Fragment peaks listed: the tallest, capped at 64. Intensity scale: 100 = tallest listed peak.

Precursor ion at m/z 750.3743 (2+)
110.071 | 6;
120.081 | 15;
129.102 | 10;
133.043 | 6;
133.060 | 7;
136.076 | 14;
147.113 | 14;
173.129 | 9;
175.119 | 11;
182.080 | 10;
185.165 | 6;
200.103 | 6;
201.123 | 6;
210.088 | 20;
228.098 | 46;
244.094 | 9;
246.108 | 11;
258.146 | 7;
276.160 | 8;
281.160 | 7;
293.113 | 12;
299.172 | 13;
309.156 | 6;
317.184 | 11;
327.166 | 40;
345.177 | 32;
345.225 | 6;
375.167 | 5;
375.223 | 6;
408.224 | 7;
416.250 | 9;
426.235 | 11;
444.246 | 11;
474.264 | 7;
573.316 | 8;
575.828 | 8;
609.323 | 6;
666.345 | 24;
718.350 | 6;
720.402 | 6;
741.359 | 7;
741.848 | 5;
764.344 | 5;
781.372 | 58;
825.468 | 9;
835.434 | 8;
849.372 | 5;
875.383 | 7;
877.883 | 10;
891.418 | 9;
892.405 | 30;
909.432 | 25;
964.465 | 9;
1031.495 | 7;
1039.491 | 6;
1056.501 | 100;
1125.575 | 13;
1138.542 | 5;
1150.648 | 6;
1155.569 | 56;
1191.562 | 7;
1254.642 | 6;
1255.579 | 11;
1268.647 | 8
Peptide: GSTVVFQDGSFVEK (prob. 0.99)
Mods: none; Molecular formula: C67H102N16O23; Theoretical neutral mass: 1498.7304 Da; Share of listed intensity explained: 66%; Bonds covered: 9 of 13
Assignments: y1 147.113, y3 375.223, y5 609.323, y6 666.345, y7 781.372, y8 909.432, y9 1056.501, y10 1155.569, y11 1254.642, b3 246.108, b4 345.177, b5 444.246, b9 891.418, y1-H2O 129.102, y2-H2O 258.146, y7-NH3 764.344, y8-NH3 892.405, y10-NH3 1138.542, b3-H2O 228.098, b4-H2O 327.166, b5-H2O 426.235, a4 317.184, a5 416.250, parent-H2O++ 741.359, int(TV-CO) 173.129, int(TV) 201.123, int(QD) 244.094, Imm-F 120.081

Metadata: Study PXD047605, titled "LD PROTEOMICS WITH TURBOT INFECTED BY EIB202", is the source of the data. The biological material was derived from Scophthalmus maximus. Recorded for this sample: material: liver lipid droplets; time: 48 hours post-injection; treatment: PBS injection (control). Proteins were digested with trypsin. Note that the data were acquired on Q Exactive HF with HCD fragmentation.